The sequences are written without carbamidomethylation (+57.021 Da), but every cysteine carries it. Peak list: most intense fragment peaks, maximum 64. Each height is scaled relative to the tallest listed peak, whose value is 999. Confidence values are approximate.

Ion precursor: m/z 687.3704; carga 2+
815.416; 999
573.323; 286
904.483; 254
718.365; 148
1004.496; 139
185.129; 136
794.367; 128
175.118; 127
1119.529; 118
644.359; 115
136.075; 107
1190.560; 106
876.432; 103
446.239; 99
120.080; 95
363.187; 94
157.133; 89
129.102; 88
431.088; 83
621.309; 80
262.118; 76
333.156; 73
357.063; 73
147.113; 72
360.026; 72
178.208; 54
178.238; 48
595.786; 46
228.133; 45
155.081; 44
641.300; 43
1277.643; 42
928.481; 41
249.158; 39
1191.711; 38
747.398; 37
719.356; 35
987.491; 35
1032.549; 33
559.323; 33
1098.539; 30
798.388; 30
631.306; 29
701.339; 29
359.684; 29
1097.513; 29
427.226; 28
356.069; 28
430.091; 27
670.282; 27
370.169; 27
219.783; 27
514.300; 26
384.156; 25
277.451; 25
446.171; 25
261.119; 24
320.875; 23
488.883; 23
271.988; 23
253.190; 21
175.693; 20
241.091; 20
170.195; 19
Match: LAFNLPPPPHDR, firm
Modifications: none
Formula: C64H96N18O16
Calculated mass: 1372.7252 Da
Explained intensity: 40%
Cleavages seen: 6 of 11
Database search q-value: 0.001
Source protein: LOW QUALITY PROTEIN: testis-expressed protein 2-like (LOC113492028, A0A7E5V9Z7)
Position in protein: 1106-1117
Residues whose order the peaks leave open: L1-A2, F3-N4, P8-D11
Identified fragments:
120.080	immonium F
157.133	a2
175.118	y1
185.129	b2
333.156	AFN internal
359.684	y6++
446.239	b4
559.323	b5
621.309	y5
641.300	PPPPHD internal
701.339	y6-NH3
718.365	y6
798.388	y7-NH3
815.416	y7

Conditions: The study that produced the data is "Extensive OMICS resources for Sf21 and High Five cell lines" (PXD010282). Organisms in this study: Spodoptera frugiperda and Trichoplusia ni. Conditions of this sample: strain: High Five; material: cells; extract: tryptic peptides, high pH reversed-phase prefractionated; method: MaxQuant Andromeda peak list, HCD FTMS. The enzyme used for digestion was trypsin. Note that fragments of known charge are reported as if singly charged.